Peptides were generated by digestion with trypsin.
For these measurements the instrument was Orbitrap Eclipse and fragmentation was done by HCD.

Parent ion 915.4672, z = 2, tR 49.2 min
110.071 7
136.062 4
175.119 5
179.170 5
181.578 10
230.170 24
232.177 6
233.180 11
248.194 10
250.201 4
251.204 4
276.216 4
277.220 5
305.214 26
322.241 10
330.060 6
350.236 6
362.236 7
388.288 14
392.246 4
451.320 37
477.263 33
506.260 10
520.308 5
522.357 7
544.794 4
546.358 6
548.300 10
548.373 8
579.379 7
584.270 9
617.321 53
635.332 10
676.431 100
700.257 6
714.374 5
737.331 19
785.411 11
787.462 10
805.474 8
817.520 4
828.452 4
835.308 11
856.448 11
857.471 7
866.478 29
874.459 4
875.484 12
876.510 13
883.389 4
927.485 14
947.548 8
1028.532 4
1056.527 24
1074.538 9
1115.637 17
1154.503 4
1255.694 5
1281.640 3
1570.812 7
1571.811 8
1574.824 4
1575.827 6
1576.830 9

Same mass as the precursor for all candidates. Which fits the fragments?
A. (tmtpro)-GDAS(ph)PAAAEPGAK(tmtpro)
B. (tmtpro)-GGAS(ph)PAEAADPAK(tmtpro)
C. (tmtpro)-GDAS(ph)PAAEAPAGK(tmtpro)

A fits best. Totals of matched b and y ions: 13 for A, 5 for B and 11 for C.

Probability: 99%
Peak identities: 305.214 -> intact tag | 362.236 -> b(1) | 451.320 -> y(1) | 477.263 -> b(2) | 520.308 -> a(3) | 522.357 -> y(2) | 548.300 -> b(3) | 579.379 -> y(3) | 617.321 -> b(4)-H3PO4 | 676.431 -> y(4) | 714.374 -> b(5)-H3PO4 | 785.411 -> b(6)-H3PO4 | 787.462 -> y(5)-H2O | 805.474 -> y(5) | 856.448 -> b(7)-H3PO4 | 866.478 -> prec-H3PO4++ | 876.510 -> y(6) | 883.389 -> b(6) | 927.485 -> b(8)-H3PO4 | 947.548 -> y(7) | 1056.527 -> b(9)-H3PO4 | 1115.637 -> y(9) | 1154.503 -> b(9) | 1255.694 -> y(11)-H3PO4 | 1281.640 -> b(12)-H3PO4